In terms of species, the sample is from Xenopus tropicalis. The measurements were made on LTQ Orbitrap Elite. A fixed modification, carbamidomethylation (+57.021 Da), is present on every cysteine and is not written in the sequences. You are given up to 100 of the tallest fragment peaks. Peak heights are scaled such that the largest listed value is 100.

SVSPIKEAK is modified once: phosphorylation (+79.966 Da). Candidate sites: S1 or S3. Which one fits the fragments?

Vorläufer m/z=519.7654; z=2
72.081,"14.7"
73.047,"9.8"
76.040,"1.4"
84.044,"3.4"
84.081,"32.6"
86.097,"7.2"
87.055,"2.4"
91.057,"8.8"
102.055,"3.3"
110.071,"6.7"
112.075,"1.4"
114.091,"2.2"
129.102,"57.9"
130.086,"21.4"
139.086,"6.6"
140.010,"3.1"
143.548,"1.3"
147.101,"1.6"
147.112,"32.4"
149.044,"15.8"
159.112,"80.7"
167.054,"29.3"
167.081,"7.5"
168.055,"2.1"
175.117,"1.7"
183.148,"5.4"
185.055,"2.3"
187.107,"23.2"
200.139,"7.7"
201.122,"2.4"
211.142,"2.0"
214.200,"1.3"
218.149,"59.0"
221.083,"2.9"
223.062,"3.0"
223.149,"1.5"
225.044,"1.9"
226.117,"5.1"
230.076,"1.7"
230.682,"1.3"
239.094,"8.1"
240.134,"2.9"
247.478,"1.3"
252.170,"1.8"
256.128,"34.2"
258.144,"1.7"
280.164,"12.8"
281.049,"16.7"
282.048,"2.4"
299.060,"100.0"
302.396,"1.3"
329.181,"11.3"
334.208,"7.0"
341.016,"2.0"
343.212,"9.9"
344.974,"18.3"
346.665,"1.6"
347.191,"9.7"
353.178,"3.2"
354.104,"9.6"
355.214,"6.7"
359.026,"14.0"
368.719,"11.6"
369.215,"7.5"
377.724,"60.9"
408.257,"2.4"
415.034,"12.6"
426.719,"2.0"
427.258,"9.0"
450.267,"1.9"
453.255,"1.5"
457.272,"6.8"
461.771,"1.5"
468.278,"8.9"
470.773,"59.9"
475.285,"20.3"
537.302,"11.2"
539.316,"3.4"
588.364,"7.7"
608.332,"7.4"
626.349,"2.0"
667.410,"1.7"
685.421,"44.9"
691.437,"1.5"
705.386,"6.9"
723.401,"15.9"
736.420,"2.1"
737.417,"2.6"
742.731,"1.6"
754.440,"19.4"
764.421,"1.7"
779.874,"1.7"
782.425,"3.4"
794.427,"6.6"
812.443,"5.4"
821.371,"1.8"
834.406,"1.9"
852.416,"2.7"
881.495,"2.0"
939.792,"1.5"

Position of the modification: S3. Written out: SVS[Phospho]PIKEAK. S3, not S1, is consistent with b2 at 187.107 and y7 at 852.416.

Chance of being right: 99%
Peaks accounted for: 72.08 imm(V), 84.04 imm(E-H2O), 84.08 imm(K-NH3), 86.10 imm(L/I), 102.06 imm(E), 129.10 y1-H2O, 130.09 y1-NH3, 147.11 y1, 159.11 a2, 183.15 PI-CO internal, 187.11 b2, 200.14 y2-H2O, 201.12 y2-NH3, 211.14 PI internal, 218.15 y2, 240.13 KE-H2O internal, 256.13 b3-H3PO4, 258.14 KE internal, 329.18 y3-H2O, 334.21 y6-H2O^2, 343.21 y6^2, 347.19 y3, 353.18 b4-H3PO4, 354.10 b3, 377.72 y7-H3PO4^2, 427.26 y8-H3PO4^2, 457.27 y4-H2O, 468.28 PIKE internal, 470.77 prec-H3PO4^2, 475.29 y4, 539.32 PIKEA internal, 588.36 y5, 667.41 y6-H2O, 685.42 y6, 723.40 b7-H3PO4, 754.44 y7-H3PO4, 821.37 b7, 834.41 y7-H2O, 852.42 y7